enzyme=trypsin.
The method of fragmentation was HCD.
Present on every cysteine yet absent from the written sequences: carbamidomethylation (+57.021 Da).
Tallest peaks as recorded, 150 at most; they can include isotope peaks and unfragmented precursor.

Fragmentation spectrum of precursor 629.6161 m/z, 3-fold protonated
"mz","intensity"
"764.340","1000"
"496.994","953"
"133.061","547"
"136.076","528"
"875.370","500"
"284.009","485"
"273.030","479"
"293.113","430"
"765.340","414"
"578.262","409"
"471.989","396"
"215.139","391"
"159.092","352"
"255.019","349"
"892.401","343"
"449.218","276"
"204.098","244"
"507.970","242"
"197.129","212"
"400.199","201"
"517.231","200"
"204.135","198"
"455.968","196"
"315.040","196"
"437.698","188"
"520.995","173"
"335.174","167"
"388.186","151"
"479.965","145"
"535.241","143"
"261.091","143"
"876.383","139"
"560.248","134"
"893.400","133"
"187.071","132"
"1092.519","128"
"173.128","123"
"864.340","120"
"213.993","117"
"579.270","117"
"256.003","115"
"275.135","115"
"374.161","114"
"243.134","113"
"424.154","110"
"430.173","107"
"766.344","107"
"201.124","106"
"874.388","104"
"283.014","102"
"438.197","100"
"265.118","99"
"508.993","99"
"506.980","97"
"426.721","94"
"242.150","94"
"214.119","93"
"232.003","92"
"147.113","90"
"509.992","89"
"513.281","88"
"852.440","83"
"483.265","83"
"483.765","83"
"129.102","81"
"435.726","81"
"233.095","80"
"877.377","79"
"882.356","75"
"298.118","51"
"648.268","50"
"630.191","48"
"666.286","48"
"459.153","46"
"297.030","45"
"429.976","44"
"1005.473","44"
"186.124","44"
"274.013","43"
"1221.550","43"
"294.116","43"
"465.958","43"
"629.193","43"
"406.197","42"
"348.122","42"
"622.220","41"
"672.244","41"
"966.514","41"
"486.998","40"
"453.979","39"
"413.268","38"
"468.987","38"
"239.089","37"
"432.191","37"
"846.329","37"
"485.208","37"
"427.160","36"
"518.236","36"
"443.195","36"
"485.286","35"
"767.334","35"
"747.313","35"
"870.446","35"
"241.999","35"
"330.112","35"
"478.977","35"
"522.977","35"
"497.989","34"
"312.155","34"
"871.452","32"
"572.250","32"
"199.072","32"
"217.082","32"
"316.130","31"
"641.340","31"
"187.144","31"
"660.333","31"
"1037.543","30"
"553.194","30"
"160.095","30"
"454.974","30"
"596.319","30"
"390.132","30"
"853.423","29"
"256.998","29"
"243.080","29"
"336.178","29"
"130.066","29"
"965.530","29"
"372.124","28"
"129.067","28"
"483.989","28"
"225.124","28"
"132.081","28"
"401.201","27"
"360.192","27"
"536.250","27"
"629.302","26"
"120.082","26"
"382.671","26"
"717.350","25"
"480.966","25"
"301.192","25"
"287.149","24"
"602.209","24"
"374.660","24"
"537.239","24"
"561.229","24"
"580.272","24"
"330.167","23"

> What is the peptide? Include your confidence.
EIYEMESLQWENMGK (almost certain, 99%)

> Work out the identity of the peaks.
129.102,y1-18
136.076,Imm-Y
147.113,y1
159.092,Imm-W
160.095,Imm-W isotope
173.128,SL-28 internal
186.124,y2-18
199.072,ES-18 internal
201.124,SL internal
204.135,y2
215.139,a2
217.082,ES internal
225.124,b2-18
233.095,EM-28 internal
242.150,LQ internal
243.080,EM-18 internal
243.134,b2
261.091,EM internal
265.118,YE-28 internal
293.113,YE internal
294.116,YE internal isotope
298.118,WE-18 internal
312.155,ESL-18 internal
316.130,WE internal
330.112,MES-18 internal
330.167,ESL internal
335.174,y3
336.178,y3 isotope
348.122,MES internal
372.124,EME-18 internal
374.161,y6-17(2+)
374.660,y6-17(2+) isotope
382.671,y6(2+)
388.186,b3-18
390.132,EME internal
406.197,b3
424.154,YEM internal
430.173,WEN internal
432.191,y4-17
437.698,y7-18(2+)
438.197,y7-18(2+) isotope
449.218,y4
517.231,b4-18
518.236,b4-18 isotope
535.241,b4
537.239,IYEM internal
553.194,YEME internal
560.248,y5-18
561.229,y5-17
578.262,y5
579.270,y5 isotope
580.272,y5 2nd isotope
648.268,b5-18
666.286,b5
747.313,y6-17
764.340,y6
765.340,y6 isotope
766.344,y6 2nd isotope
864.340,b7-18
874.388,y7-18
875.370,y7-17
882.356,b7
892.401,y7
893.400,y7 isotope
1092.519,y9
1221.550,y10